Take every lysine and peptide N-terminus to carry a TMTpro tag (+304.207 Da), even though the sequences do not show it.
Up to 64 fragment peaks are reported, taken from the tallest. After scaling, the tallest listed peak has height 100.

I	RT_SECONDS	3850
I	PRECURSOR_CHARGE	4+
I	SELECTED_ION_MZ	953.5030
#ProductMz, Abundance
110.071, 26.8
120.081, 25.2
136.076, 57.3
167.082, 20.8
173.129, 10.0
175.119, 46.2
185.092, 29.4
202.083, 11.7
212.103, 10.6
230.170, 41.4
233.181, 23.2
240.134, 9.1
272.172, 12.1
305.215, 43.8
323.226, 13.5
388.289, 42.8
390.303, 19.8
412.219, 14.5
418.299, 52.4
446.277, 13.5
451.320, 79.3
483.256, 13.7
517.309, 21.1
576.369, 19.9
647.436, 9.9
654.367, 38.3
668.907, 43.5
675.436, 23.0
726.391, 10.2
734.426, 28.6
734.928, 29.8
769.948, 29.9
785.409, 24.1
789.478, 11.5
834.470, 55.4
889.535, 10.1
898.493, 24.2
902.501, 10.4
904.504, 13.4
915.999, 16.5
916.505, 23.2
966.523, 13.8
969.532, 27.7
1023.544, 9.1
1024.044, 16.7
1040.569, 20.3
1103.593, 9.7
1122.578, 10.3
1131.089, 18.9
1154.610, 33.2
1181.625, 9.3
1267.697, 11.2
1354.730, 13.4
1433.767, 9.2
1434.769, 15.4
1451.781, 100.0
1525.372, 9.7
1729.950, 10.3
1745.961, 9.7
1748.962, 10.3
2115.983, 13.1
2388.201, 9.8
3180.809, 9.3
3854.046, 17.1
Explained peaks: y1 +R (175.119), y4 +TLQ (517.309), y5 +H (654.367), y6 +M (785.409), y7 +L (898.493), y8 +A (969.532), y9 +A (1040.569), y10 +N (1154.610), y11 +L (1267.697), y12 +S (1354.730), y13 +P (1451.781), y13++ (726.391), b1 +L (418.299), b3 +TG (576.369), b4 +V (675.436), b5 +N (789.478), b6 +D (904.504), b7++ +K (668.907), b8++ +M (734.426), b9++ +A (769.948), b10++ +E (834.470), b11++ +Y (915.999), b12++ +T (966.523), b13++ +N (1023.544), b16++ +SAG (1131.089), y13-H2O (1433.767), b16-NH3++ (1122.578), a1 (390.303), int. PS-H2O (167.082), int. PS (185.092), int. NS (202.083), int. PSLN (412.219), int. PSLNA (483.256), immonium H (110.071), immonium Y (136.076), whole tag (305.215), b8++ 13C (734.928), b11++ 13C (916.505), b13++ 13C (1024.044), y13-H2O 13C (1434.769)
ID: LTGVNDKMAEYTNSAGVPSLNAALMHTLQR, probability 99%
Mods: only the fixed ones
Calculated mass: 3810.0054 Da
Precursor error: -5.9 ppm
Intensity explained: 71%
Bonds covered: 24 of 29
Protein: Golgi SNAP receptor complex member 1 (GOSR1, O95249)
Protein's organism: Homo sapiens
Observed mass: 3809.983 Da
Residues the ladder does not order: T2-G3, S14-G16, T27-Q29

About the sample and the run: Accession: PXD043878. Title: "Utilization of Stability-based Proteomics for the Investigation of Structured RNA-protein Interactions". Source species: Homo sapiens. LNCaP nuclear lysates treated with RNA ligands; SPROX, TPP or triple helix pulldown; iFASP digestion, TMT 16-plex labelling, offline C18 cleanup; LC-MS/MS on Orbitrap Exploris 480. Recorded for this sample: strain: LNCaP; material: nuclear lysate. Digestion protease: trypsin. Acquisition details: instrument Orbitrap Exploris 480, fragmentation HCD.